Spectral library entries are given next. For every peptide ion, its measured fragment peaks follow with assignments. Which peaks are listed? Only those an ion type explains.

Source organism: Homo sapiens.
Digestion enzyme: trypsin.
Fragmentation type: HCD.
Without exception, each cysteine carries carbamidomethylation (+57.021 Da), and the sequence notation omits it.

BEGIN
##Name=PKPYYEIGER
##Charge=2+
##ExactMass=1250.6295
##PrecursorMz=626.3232
102.0548|12 immonium E
136.0755|25 immonium Y
175.1184|42 y1
226.1546|269 b2
233.1279|79 internal-PY-CO
261.1229|51 internal-PY
361.1826|19 y3
424.1849|15 internal-PYY
474.2686|36 y4
513.7468|233 y8^2
553.2268|22 internal-PYYE
568.7888|14 y9-H2O^2
569.2782|20 y9-NH3^2
577.7937|113 y9^2
603.3095|56 y5
666.3082|11 internal-PYYEI
766.3715|131 y6
929.4358|130 y7
1026.4866|1000 y8
1154.5765|15 y9
END
Estimated confidence: almost certain